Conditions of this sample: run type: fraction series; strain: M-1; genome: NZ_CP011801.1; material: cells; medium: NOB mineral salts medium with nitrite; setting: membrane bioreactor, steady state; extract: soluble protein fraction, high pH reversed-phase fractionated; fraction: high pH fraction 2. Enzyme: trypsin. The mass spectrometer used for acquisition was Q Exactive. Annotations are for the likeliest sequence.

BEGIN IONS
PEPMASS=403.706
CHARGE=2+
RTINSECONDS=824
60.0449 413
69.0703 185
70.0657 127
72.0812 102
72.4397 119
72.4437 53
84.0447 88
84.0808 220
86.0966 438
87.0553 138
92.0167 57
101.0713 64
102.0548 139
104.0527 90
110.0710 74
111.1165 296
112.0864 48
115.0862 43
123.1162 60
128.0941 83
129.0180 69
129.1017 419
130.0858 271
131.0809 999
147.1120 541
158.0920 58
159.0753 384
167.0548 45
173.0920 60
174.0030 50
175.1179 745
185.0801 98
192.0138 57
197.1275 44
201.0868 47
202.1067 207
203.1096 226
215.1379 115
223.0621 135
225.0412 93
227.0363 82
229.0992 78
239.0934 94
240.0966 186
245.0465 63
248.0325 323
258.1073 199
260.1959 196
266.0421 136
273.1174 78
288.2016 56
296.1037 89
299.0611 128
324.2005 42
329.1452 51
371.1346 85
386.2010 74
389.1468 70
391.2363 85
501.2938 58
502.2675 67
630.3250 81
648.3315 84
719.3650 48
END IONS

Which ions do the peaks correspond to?
| m/z | ion |
|---|---|
| 147.1120 | y1 |
| 260.1959 | y2 |
| 391.2363 | y3 |
| 648.3315 | y5 |
| 719.3650 | y6 |
| 159.0753 | b2 |
| 129.1017 | y1-H2O |
| 130.0858 | y1-NH3 |
| 502.2675 | y4-NH3 |
| 630.3250 | y5-H2O |
| 60.0449 | a1 |
| 131.0809 | a2 |
| 329.1452 | internal-AEQ |
| 371.1346 | internal-EQM-H2O |
| 389.1468 | internal-EQM |
| 84.0447 | imm E-H2O |
| 84.0808 | imm K-NH3 |
| 86.0966 | imm L/I |
| 101.0713 | imm Q |
| 102.0548 | imm E |
| 104.0527 | imm M |

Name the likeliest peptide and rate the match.
SAEQMLK [confident, 99%]

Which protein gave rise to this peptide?
Probable transcriptional regulatory protein NITMOv2_0348 (NITMOv2_0348, A0A0K2G732), residues 212 to 218.

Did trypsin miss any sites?
No missed sites.